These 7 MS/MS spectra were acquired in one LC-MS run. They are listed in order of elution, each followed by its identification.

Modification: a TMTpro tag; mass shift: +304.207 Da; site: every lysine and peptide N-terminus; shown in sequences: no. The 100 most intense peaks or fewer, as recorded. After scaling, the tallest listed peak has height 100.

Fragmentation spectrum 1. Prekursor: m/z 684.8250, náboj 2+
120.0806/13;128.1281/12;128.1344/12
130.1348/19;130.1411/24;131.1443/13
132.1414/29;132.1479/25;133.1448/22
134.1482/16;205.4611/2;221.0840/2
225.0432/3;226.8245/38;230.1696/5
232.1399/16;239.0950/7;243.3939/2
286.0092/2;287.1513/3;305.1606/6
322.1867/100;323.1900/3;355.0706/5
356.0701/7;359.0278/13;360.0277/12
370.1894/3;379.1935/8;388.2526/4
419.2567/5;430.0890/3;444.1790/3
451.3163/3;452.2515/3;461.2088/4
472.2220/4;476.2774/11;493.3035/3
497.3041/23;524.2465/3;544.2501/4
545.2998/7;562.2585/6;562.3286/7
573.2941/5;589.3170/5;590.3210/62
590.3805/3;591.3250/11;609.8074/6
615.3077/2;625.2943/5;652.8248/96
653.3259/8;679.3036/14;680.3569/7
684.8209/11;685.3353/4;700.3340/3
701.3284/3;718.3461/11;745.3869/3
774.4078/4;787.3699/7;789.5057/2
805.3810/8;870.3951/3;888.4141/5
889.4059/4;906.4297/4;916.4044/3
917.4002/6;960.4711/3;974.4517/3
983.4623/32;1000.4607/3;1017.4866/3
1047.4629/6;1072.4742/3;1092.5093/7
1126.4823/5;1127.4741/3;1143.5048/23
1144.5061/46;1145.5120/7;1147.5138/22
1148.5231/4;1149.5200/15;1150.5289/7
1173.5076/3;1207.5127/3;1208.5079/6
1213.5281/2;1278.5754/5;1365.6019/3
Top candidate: M(+15.99)YETSDFR, secure, 99%
Elemental formula: C53[13C]7H90N12[15N]2O20S
Calculated monoisotopic mass: 1367.6352 Da
Protein's organism: Bdellovibrio bacteriovorus
Residues the ladder does not order: S5-D6, F7-R8
Labelled peaks: {"120.0806": "Imm-F", "128.1281": "reporter ion", "128.1344": "reporter ion", "130.1348": "reporter ion", "130.1411": "reporter ion", "131.1443": "reporter ion", "132.1414": "reporter ion", "132.1479": "reporter ion", "133.1448": "reporter ion", "134.1482": "reporter ion", "305.1606": "y2-NH3", "322.1867": "y2", "323.1900": "y2 M+1", "452.2515": "b1", "524.2465": "y4", "615.3077": "b2", "625.2943": "y5", "652.8248": "parent-CH4SO++", "653.3259": "parent-CH4SO++ M+1", "680.3569": "b3-CH4SO", "684.8209": "parent++", "917.4002": "y7", "983.4623": "b6-CH4SO", "1047.4629": "b6"}

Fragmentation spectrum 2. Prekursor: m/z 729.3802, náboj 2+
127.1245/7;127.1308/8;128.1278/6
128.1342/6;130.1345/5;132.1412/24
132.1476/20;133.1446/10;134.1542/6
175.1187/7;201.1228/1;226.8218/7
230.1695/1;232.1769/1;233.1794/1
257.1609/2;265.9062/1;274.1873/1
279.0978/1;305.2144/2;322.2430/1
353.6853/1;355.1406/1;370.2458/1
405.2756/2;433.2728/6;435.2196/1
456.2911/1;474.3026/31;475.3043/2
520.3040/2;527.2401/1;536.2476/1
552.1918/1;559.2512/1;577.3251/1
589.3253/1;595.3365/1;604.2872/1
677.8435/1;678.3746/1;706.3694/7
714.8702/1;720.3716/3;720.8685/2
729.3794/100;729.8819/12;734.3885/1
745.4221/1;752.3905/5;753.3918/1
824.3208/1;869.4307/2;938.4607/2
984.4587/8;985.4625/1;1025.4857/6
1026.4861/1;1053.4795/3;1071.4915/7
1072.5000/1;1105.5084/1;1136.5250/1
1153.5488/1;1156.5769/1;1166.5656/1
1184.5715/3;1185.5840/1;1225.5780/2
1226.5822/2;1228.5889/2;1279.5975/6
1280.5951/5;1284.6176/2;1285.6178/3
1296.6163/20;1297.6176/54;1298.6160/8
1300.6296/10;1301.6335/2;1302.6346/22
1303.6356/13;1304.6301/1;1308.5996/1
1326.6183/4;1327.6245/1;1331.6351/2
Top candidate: QSGEYDSIVR, secure, 99%
Elemental formula: C56[13C]7H101N15[15N]2O22
Calculated monoisotopic mass: 1456.7483 Da
Protein's organism: Bdellovibrio bacteriovorus
Residues the ladder does not order: none
Labelled peaks: {"127.1245": "reporter ion", "127.1308": "reporter ion", "128.1278": "reporter ion", "128.1342": "reporter ion", "130.1345": "reporter ion", "132.1412": "reporter ion", "132.1476": "reporter ion", "133.1446": "reporter ion", "134.1542": "reporter ion", "175.1187": "y1", "257.1609": "y2-NH3", "274.1873": "y2", "305.2144": "intact tag", "370.2458": "y3-NH3", "405.2756": "a1", "433.2728": "b1", "456.2911": "y4-H2O", "474.3026": "y4", "475.3043": "y4 M+1", "520.3040": "b2", "577.3251": "b3", "589.3253": "y5", "678.3746": "a4", "706.3694": "b4", "720.3716": "parent-H2O++", "720.8685": "parent-H2O++ M+1", "729.3794": "parent++", "729.8819": "parent++ M+1", "734.3885": "y6-H2O", "752.3905": "y6", "753.3918": "y6 M+1", "869.4307": "b5", "938.4607": "y8", "984.4587": "b6", "985.4625": "b6 M+1", "1025.4857": "y9", "1026.4861": "y9 M+1", "1053.4795": "b7-H2O", "1071.4915": "b7", "1072.5000": "b7 M+1", "1156.5769": "a8", "1166.5656": "b8-H2O", "1184.5715": "b8", "1185.5840": "b8 M+1"}

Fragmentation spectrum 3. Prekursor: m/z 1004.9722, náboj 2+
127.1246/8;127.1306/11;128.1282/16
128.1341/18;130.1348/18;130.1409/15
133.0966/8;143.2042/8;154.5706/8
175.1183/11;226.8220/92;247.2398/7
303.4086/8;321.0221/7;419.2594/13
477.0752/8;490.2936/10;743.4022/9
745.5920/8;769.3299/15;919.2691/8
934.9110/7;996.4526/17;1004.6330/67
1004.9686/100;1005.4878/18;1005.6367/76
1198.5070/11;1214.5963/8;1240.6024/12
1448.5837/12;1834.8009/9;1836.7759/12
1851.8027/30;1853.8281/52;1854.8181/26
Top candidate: NAASYNSVEYNMADR, probable, 90%
Elemental formula: C78[13C]7H130N22[15N]2O30S
Calculated monoisotopic mass: 2007.9281 Da
Protein's organism: Bdellovibrio bacteriovorus
Residues the ladder does not order: S4-Y5, N6-E9, Y10-D14
Labelled peaks: {"127.1246": "reporter ion", "127.1306": "reporter ion", "128.1282": "reporter ion", "128.1341": "reporter ion", "130.1348": "reporter ion", "130.1409": "reporter ion", "175.1183": "y1", "419.2594": "b1", "490.2936": "b2", "769.3299": "y6", "996.4526": "parent-NH3++", "1004.9686": "parent++", "1198.5070": "y10", "1240.6024": "b9", "1448.5837": "y12", "1834.8009": "b14"}

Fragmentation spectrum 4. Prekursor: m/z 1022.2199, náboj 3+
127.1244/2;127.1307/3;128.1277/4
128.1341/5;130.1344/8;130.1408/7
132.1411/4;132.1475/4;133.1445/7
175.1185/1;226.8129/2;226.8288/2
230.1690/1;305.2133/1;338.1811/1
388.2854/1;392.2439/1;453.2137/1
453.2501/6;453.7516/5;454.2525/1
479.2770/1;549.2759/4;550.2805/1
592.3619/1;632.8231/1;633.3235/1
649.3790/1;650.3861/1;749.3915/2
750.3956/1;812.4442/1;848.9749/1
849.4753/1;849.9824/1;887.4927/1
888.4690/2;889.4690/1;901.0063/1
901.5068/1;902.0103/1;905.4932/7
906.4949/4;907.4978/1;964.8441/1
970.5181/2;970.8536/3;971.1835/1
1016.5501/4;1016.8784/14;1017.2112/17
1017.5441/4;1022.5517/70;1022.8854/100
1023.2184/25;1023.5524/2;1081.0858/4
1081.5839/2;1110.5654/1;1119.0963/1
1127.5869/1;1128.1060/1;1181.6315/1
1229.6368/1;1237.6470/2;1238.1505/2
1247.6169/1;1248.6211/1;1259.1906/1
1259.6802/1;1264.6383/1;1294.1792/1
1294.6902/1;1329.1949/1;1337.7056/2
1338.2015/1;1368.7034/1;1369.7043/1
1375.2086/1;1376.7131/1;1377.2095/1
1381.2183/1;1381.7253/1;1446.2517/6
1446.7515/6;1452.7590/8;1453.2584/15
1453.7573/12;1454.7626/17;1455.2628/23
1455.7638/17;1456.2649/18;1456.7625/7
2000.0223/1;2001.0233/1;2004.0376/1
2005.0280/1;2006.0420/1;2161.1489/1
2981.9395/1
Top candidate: SSLGYNGGSLQKPFDSIRPNYR, secure, 99%
Elemental formula: C124[13C]14H216N34[15N]4O40
Calculated monoisotopic mass: 3063.6387 Da
Protein's organism: Bdellovibrio bacteriovorus
Residues the ladder does not order: N6-Q11, P13-D15, S16-R18, P19-N20
Labelled peaks: {"127.1244": "reporter ion", "127.1307": "reporter ion", "128.1277": "reporter ion", "128.1341": "reporter ion", "130.1344": "reporter ion", "130.1408": "reporter ion", "132.1411": "reporter ion", "132.1475": "reporter ion", "133.1445": "reporter ion", "175.1185": "y1", "305.2133": "intact tag", "338.1811": "y2", "392.2439": "b1", "453.2501": "y7++", "453.7516": "y7++ M+1", "454.2525": "y7++ M+2", "479.2770": "b2", "549.2759": "y4", "550.2805": "y4 M+1", "592.3619": "b3", "632.8231": "y10++", "633.3235": "y10++ M+1", "649.3790": "b4", "812.4442": "b5", "848.9749": "y11++", "849.4753": "y11++ M+1", "849.9824": "y11++ M+2", "888.4690": "y7-NH3", "889.4690": "y7-NH3 M+1", "901.0063": "b12++", "901.5068": "b12++ M+1", "902.0103": "b12++ M+2", "905.4932": "y7", "906.4949": "y7 M+1", "907.4978": "y7 M+2", "1016.5501": "parent-NH3+++", "1016.8784": "parent-NH3+++ M+1", "1017.2112": "parent-NH3+++ M+2", "1017.5441": "parent-NH3+++ M+3", "1247.6169": "y10-NH3", "1248.6211": "y10-NH3 M+1", "1264.6383": "y10", "1368.7034": "b11", "1369.7043": "b11 M+1"}

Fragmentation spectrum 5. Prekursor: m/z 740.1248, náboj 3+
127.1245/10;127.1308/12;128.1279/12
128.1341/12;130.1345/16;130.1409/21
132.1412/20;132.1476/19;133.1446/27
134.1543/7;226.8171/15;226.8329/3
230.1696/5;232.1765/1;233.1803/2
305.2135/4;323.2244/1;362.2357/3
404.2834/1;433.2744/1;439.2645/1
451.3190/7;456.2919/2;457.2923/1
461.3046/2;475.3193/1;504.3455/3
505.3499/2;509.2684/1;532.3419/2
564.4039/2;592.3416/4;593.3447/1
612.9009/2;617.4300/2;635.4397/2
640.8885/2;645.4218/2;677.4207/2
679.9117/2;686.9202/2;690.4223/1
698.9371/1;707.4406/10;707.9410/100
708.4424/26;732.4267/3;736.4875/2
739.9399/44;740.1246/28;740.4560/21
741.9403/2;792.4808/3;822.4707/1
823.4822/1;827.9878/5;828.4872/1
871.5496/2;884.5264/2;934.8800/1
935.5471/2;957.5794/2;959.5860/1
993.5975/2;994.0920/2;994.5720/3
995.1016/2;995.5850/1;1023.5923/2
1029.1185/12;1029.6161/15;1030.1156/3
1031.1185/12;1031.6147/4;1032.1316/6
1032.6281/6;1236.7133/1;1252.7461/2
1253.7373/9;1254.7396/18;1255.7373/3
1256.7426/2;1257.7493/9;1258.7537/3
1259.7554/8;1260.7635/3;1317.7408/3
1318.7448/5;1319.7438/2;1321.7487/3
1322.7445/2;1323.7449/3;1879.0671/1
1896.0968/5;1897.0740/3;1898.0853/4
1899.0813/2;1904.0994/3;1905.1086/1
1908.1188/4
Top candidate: GLGIFKEETAIK, probable, 90%
Elemental formula: C84[13C]21H175N17[15N]6O27
Calculated monoisotopic mass: 2217.3554 Da
Protein's organism: Bdellovibrio bacteriovorus
Residues the ladder does not order: F5-K6
Labelled peaks: {"127.1245": "reporter ion", "127.1308": "reporter ion", "128.1279": "reporter ion", "128.1341": "reporter ion", "130.1345": "reporter ion", "130.1409": "reporter ion", "132.1412": "reporter ion", "132.1476": "reporter ion", "133.1446": "reporter ion", "134.1543": "reporter ion", "305.2135": "intact tag", "362.2357": "b1", "451.3190": "y1", "475.3193": "b2", "504.3455": "a3", "505.3499": "a3 M+1", "532.3419": "b3", "564.4039": "y2", "612.9009": "b6++", "617.4300": "y3-H2O", "635.4397": "y3", "645.4218": "b4", "677.4207": "b7++", "736.4875": "y4", "740.1246": "parent+++", "740.4560": "parent+++ M+1", "741.9403": "b8++", "827.9878": "b10++", "828.4872": "b10++ M+1", "884.5264": "b11++", "994.5720": "y6"}

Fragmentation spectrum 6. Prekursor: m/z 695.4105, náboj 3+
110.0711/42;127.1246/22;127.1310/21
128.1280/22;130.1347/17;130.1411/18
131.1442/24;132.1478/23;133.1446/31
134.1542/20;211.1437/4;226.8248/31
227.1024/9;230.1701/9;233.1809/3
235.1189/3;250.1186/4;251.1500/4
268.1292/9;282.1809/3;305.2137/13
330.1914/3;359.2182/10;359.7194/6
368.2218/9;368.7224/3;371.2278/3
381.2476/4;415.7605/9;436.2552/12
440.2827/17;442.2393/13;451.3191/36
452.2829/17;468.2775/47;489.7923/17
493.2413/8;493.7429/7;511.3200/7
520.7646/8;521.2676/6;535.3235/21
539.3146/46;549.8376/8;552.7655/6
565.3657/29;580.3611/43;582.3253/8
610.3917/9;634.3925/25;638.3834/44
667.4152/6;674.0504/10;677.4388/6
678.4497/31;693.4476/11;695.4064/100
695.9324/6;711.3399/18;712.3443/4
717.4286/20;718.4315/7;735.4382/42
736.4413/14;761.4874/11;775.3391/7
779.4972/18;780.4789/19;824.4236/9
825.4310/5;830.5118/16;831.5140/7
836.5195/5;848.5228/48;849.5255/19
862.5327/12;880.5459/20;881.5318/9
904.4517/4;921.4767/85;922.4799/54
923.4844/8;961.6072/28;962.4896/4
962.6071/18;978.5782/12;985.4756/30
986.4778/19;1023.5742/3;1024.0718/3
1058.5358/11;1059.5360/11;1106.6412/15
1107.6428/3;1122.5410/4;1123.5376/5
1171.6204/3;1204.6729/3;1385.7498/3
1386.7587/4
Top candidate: FLITTPEPTSIEK, secure, 99%
Elemental formula: C84[13C]14H160N16[15N]4O28
Calculated monoisotopic mass: 2083.2062 Da
Protein's organism: Bdellovibrio bacteriovorus
Residues the ladder does not order: P6-E7
Labelled peaks: {"127.1246": "reporter ion", "127.1310": "reporter ion", "128.1280": "reporter ion", "130.1347": "reporter ion", "130.1411": "reporter ion", "131.1442": "reporter ion", "132.1478": "reporter ion", "133.1446": "reporter ion", "134.1542": "reporter ion", "305.2137": "intact tag", "451.3191": "y1", "452.2829": "b1", "489.7923": "y6++", "565.3657": "b2", "580.3611": "y2", "678.4497": "b3", "693.4476": "y3", "695.4064": "parent+++", "761.4874": "b4-H2O", "779.4972": "b4", "780.4789": "y4", "862.5327": "b5-H2O", "880.5459": "b5", "881.5318": "y5", "978.5782": "y6", "1106.6412": "b7", "1107.6428": "b7 M+1", "1204.6729": "y8"}

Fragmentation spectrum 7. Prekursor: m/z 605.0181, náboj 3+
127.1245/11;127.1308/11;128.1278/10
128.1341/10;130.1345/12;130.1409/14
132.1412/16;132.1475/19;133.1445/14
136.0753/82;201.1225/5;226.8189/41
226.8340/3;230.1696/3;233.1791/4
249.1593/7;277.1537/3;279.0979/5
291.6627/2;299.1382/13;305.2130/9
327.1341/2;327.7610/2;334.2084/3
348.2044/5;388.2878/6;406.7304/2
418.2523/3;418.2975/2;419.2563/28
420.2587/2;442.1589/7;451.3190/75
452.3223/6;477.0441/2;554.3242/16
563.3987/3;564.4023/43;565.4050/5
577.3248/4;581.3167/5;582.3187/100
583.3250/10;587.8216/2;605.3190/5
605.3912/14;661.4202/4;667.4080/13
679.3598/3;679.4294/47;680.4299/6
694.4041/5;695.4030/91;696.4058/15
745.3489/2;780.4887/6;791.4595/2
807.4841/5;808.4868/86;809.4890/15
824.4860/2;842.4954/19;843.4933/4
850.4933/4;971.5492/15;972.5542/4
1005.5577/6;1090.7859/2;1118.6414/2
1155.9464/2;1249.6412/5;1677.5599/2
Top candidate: NYILYYDLK, secure, 99%
Elemental formula: C75[13C]14H135N13[15N]4O22
Calculated monoisotopic mass: 1812.0319 Da
Protein's organism: Bdellovibrio bacteriovorus
Residues the ladder does not order: none
Labelled peaks: {"127.1245": "reporter ion", "127.1308": "reporter ion", "128.1278": "reporter ion", "128.1341": "reporter ion", "130.1345": "reporter ion", "130.1409": "reporter ion", "132.1412": "reporter ion", "132.1475": "reporter ion", "133.1445": "reporter ion", "136.0753": "Imm-Y", "249.1593": "internal YI-CO", "277.1537": "internal YI", "279.0979": "internal YD", "299.1382": "internal YY-CO", "305.2130": "intact tag", "327.1341": "internal YY", "419.2563": "b1", "420.2587": "b1 M+1", "442.1589": "internal YYD", "451.3190": "y1", "452.3223": "y1 M+1", "554.3242": "a2", "564.4023": "y2", "565.4050": "y2 M+1", "582.3187": "b2", "583.3250": "b2 M+1", "661.4202": "y3-H2O", "667.4080": "a3", "679.4294": "y3", "680.4299": "y3 M+1", "695.4030": "b3", "696.4058": "b3 M+1", "780.4887": "a4", "791.4595": "b4-NH3", "808.4868": "b4", "809.4890": "b4 M+1", "824.4860": "y4-H2O", "842.4954": "y4", "843.4933": "y4 M+1", "971.5492": "b5", "972.5542": "b5 M+1", "1005.5577": "y5", "1118.6414": "y6", "1249.6412": "b7"}

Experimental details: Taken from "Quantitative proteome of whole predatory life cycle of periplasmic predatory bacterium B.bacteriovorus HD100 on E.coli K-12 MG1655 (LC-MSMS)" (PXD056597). The sample was sourced from Bdellovibrio bacteriovorus HD100. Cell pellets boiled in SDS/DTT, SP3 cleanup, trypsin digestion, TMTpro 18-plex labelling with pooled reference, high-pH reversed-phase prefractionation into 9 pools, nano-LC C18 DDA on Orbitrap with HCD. Sample conditions: strain: HD100 and K-12 MG1655; material: cell pellet; genotype: wild type; medium: Ca/HEPES buffer. The protease used was trypsin. Source instrument: Orbitrap Fusion Lumos.